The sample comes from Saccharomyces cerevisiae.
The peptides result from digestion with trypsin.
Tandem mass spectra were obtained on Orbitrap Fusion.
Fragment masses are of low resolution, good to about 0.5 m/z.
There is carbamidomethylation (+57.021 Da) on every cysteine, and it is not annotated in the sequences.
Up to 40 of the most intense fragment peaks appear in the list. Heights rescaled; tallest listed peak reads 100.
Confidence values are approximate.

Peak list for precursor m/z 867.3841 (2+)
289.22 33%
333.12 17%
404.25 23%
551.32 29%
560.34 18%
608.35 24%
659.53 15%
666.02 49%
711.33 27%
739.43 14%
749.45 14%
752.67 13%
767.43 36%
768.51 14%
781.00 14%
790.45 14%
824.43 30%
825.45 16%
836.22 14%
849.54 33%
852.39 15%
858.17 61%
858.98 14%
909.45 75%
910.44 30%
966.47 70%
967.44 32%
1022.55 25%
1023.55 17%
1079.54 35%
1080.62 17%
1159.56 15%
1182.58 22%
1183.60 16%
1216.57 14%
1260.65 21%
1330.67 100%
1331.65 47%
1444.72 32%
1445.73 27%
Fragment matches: nothing assigned
Assignment: no confident match